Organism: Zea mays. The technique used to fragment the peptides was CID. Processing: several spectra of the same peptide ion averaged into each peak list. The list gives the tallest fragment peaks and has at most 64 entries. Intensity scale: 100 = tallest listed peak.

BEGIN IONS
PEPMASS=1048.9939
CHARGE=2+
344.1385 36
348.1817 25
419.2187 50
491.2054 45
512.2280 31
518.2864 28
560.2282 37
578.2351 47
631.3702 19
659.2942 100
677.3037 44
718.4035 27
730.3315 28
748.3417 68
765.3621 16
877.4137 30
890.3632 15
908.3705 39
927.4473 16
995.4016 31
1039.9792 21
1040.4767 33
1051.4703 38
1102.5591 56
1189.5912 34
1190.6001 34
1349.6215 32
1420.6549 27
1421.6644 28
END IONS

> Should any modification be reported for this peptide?
Yes. Modification(s): carbamidomethylation on C8.

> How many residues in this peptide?
Length: 21 residues.

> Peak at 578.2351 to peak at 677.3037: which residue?
Observed difference: 99.0686. Matching residue: valine (V). Residue mass: 99.0684.

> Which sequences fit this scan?
DEVFSVAC(cam)SPTDASLVASGGK, 99%

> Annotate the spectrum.
344.14 b3+ | 348.18 y4+ | 419.22 y5+ | 491.21 b4+ | 518.29 y6+ | 560.23 b5-H2O+ | 578.24 b5+ | 631.37 y7+ | 659.29 b6-H2O+ | 677.30 b6+ | 718.40 y8+ | 730.33 b7-H2O+ | 748.34 b7+ | 877.41 y18++ | 890.36 b8-H2O+ | 908.37 b8+ | 995.40 b9+ | 1039.98 prec-H2O++ | 1040.48 prec-NH3++ | 1102.56 y12+ | 1189.59 y13+ | 1190.60 y13+ M+1 | 1349.62 y14+ | 1420.65 y15+ | 1421.66 y15+ M+1

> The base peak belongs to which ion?
What appears at m/z 659.2942 is b6-H2O+, namely the first 6 residues (DEVFSV), charge 1+ after loss of water.

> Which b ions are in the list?
b3, b4, b5, b6, b7, b8 and b9.